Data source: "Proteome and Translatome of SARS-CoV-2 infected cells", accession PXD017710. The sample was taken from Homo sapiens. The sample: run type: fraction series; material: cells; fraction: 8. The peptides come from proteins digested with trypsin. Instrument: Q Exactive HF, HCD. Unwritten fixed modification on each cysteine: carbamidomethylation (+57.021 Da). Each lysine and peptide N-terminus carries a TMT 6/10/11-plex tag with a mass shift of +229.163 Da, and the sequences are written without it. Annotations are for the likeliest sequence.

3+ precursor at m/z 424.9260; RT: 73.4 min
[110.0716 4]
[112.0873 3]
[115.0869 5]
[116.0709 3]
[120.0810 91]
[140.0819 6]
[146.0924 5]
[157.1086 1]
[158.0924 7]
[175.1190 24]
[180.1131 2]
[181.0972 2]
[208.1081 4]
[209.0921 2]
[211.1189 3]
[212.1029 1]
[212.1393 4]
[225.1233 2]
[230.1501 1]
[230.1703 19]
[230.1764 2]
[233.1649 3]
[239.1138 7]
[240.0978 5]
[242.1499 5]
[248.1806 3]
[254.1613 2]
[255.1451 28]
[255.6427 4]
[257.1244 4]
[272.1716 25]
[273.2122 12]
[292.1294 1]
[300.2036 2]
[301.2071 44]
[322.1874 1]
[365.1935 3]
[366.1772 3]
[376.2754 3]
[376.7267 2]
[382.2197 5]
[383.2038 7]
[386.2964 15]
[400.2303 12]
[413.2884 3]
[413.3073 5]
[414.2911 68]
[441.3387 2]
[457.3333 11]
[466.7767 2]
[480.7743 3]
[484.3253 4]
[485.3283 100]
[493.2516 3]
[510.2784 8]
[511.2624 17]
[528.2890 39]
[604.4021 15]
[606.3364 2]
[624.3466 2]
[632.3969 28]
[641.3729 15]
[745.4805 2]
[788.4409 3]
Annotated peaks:
  175.12 y(1) +R
  272.17 y(2) +P
  400.23 y(3) +Q
  528.29 y(4) +Q
  641.37 y(5) +L
  788.44 y(6) +F
  301.21 b(1) +A
  414.29 b(2) +I
  485.33 b(3) +A
  632.40 b(4) +F
  745.48 b(5) +L
  157.11 y(1)-H2O
  158.09 y(1)-NH3
  254.16 y(2)-H2O
  255.15 y(2)-NH3
  382.22 y(3)-H2O
  383.20 y(3)-NH3
  510.28 y(4)-H2O
  511.26 y(4)-NH3
  624.35 y(5)-NH3
  273.21 a(1)
  386.30 a(2)
  457.33 a(3)
  604.40 a(4)
  242.15 internal LQ
  257.12 internal QQ
  112.09 Imm-R-NH3
  120.08 Imm-F
  230.17 whole tag
Matches: {"AIAFLQQPR": "99%"}
PTMs: only the fixed ones; Calculated mass: 1271.7553 Da; Precursor mass error: +0.7 ppm; Explained intensity: 85%; Neutral mass: 1271.756 Da; Order taken from the database: none